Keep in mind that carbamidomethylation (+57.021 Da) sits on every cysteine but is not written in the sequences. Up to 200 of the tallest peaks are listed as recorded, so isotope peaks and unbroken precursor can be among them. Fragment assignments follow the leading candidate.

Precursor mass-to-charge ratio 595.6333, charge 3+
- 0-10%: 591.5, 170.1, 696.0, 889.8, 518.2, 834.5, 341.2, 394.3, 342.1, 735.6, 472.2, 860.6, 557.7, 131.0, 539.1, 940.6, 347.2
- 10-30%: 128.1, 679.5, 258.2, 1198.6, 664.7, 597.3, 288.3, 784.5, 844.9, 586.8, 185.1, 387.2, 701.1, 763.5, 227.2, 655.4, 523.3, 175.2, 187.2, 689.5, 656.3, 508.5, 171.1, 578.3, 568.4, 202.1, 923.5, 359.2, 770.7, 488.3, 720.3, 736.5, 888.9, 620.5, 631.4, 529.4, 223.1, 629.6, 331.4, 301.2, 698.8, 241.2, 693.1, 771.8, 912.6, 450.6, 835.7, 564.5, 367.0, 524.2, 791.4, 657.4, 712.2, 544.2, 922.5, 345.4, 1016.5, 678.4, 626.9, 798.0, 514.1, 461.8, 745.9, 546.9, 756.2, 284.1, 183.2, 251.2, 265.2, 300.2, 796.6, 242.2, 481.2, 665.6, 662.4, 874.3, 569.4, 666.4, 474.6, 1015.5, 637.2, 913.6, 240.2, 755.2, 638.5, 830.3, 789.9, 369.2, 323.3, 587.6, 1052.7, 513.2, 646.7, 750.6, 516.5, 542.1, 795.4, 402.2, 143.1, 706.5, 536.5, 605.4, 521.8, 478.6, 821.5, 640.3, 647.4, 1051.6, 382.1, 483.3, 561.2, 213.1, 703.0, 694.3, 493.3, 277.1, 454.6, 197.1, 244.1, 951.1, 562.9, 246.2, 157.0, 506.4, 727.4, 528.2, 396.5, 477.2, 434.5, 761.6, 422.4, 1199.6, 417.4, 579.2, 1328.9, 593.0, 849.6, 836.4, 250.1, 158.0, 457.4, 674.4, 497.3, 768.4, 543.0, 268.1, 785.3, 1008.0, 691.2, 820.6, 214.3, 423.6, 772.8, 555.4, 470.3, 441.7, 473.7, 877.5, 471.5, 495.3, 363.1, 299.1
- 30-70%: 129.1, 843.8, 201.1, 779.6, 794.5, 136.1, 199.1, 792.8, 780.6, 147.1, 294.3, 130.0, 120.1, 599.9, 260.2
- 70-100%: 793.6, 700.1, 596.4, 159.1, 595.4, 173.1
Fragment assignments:
- y1, 147.1
- y2, 294.3
- y3, 422.4
- y5, 679.5
- y7, 922.5
- y7^2, 461.8
- y8, 1051.6
- y9, 1198.6
- y9^2, 599.9
- y11^2, 700.1
- y12^2, 792.8
- y13^2, 843.8
- b2, 201.1
- b3, 387.2
- y1-H2O, 129.1
- a2, 173.1
- Imm-F, 120.1
- Imm-W, 159.1
- y9 13C, 1199.6
ID: VTWAEFEKDQEKFK (99%)
Modifications: none
Formula: C83H121N19O25
Monoisotopic mass: 1783.8781 Da
Protein's organism: Exaiptasia diaphana

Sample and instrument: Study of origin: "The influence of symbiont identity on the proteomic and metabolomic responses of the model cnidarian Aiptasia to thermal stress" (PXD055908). Taxonomy: Exaiptasia diaphana. Conditions of this sample: material: host tissue fraction (symbionts removed). Enzymatic digestion was performed using trypsin. Instrument used: Orbitrap Fusion Lumos. Fragmentation used: HCD. Fragment tolerance: 0.5 m/z.